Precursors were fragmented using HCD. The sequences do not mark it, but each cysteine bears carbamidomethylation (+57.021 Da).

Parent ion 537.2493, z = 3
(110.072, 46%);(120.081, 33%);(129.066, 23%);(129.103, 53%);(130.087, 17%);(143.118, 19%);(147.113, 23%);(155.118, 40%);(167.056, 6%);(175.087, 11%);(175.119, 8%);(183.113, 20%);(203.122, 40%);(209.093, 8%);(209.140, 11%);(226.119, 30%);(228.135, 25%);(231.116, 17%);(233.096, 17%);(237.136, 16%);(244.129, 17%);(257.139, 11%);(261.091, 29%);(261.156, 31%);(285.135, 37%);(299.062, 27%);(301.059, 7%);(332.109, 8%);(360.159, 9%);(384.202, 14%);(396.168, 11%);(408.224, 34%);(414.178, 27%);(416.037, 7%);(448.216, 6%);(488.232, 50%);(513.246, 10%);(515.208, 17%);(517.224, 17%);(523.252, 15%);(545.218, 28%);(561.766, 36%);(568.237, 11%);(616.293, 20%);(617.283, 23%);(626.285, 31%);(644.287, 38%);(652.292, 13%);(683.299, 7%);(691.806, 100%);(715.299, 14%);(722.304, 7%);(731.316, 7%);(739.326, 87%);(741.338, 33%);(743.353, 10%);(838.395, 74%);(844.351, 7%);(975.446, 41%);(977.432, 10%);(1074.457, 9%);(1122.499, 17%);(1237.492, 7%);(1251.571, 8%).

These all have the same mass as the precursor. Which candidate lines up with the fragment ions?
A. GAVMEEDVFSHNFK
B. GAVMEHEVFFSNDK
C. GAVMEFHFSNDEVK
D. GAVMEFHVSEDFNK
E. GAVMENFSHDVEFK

Answer: D
Per candidate, the matched b and y ions number 9 for A, 8 for B, 11 for C, 16 for D and 8 for E.

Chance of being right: 99%
Explained peaks:
147.113,y1
261.156,y2
408.224,y3
523.252,y4
652.292,y5
739.326,y6
838.395,y7
975.446,y8
488.232,y8(2+)
561.766,y9(2+)
1251.571,y10
626.285,y10(2+)
691.806,y11(2+)
741.338,y12(2+)
129.066,b2
228.135,b3
129.103,y1-H2O
130.087,y1-NH3
244.129,y2-NH3
722.304,y6-NH3
683.299,y11-NH3(2+)
617.283,b6-H2O
203.122,int(VM-CO)
209.140,int(HV-CO)
231.116,int(VM)
233.096,int(ME-CO)
237.136,int(HV)
257.139,int(FH-CO)
261.091,int(ME)
285.135,int(FH)
332.109,int(SED)
360.159,int(VME)
384.202,int(FHV)
396.168,int(EFH-H2O)
414.178,int(EFH)
513.246,int(EFHV)
545.218,int(MEFH)
110.072,imm(H)
120.081,imm(F)